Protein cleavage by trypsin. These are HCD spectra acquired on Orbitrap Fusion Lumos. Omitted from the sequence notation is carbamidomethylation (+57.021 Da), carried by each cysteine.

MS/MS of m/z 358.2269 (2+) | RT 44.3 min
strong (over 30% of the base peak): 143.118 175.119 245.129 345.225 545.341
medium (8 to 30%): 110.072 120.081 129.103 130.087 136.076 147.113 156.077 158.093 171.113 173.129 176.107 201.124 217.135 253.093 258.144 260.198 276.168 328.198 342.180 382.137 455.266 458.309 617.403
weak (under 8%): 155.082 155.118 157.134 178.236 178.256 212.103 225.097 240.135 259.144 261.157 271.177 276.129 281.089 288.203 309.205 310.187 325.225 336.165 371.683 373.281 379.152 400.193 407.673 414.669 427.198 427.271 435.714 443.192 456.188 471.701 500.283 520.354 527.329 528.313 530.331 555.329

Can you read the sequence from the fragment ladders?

The precursor m/z of 358.2269 at charge 2+ translates to a neutral mass of 714.439 Da.

y series, C-terminal end first, starting from the mass of water plus a proton (19.018):
y1 175.119: +156.101 = R
y2 288.203: +113.084 = L/I
y3 345.225: +57.022 = G
y4 458.309: +113.084 = L/I
y5 545.341: +87.032 = S
Between the last y ion and the whole peptide (MH+): 170.11 = maybe A + V, or G + L/I; order not shown

b ions in order from the N-terminus, measured from a proton (1.007):
b2 171.113: +170.106 = maybe A + V, or G + L/I; order not shown
b3 258.144: +87.031 = S

The steps fix <170.106>SLGLR, where a mass stands for residues that they leave open. Each L may be isoleucine.

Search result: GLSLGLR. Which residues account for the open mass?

GL weighs 170.106, for the gap of 170.106.
Its calculated mass is 714.439 Da, and the precursor gives 714.439.

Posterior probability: 95%
Fragment ions:
y5+: 545.341
a2+: 143.118
y3+: 345.225
y1+: 175.119
internal-LS-CO: 173.129
y4+: 458.309
b2+: 171.113
internal-LS: 201.124
b3+: 258.144
y1-NH3+: 158.093
y3-NH3+: 328.198
b3-H2O+: 240.135
y2-NH3+: 271.177
y2+: 288.203
y5-H2O+: 527.329
y5-NH3+: 528.313